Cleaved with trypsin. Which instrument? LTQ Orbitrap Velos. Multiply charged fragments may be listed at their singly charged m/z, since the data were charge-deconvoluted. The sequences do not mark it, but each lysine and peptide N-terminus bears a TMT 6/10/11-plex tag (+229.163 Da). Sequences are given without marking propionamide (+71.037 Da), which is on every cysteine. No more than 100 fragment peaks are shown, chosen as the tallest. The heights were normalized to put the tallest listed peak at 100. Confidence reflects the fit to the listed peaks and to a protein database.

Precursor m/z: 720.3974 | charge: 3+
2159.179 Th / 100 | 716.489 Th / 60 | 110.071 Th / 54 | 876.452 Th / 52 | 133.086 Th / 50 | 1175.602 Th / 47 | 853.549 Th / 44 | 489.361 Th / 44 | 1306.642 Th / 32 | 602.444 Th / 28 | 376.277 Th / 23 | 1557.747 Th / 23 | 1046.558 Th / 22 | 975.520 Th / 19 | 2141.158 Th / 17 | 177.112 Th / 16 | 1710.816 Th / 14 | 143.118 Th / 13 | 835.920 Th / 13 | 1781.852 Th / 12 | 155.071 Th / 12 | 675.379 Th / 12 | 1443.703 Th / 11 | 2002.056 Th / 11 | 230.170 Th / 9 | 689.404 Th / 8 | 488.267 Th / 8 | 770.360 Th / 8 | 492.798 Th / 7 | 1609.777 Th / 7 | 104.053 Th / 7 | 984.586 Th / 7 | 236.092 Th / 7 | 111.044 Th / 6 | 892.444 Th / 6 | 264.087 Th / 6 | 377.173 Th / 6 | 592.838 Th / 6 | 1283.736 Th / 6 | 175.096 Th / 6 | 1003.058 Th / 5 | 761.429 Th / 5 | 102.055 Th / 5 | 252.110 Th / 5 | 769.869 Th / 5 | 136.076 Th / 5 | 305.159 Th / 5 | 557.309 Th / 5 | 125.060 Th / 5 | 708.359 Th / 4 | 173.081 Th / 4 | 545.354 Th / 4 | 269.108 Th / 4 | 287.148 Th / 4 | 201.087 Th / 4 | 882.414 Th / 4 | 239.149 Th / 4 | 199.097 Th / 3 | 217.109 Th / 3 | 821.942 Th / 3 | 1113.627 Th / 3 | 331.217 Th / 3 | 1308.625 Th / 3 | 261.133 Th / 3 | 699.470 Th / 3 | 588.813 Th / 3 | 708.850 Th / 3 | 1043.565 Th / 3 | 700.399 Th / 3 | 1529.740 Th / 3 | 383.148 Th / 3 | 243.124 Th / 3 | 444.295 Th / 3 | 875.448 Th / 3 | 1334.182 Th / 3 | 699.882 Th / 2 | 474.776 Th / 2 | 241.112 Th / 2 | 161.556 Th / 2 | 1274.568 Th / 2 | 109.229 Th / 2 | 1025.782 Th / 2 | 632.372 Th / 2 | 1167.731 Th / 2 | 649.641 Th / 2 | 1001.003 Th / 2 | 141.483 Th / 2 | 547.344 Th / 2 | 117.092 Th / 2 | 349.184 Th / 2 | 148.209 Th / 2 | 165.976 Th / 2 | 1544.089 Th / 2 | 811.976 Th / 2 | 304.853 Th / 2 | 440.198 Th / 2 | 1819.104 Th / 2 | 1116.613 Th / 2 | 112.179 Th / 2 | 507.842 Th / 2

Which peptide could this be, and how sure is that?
{"TITSEDVAEMHNILK": 0.99}

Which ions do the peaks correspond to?
376.277 y1, 489.361 y2, 602.444 y3, 716.489 y4, 853.549 y5, 984.586 y6, 492.798 y6²⁺, 1113.627 y7, 592.838 y8²⁺, 1283.736 y9, 699.882 y10²⁺, 331.217 b1, 545.354 b3, 761.429 b5, 876.452 b6, 975.520 b7, 1046.558 b8, 1175.602 b9, 1306.642 b10, 1443.703 b11, 1557.747 b12, 835.920 b13²⁺, 1529.740 a12, 2159.179 p, 201.087 int. AE, 241.112 int. MH-CO, 252.110 int. HN, 269.108 int. MH, 383.148 int. MHN, 102.055 immonium E, 104.053 immonium M, 110.071 immonium H, 230.170 whole tag

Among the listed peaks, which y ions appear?
y1, y2, y3, y4, y5, y6, y7, y8, y9 and y10.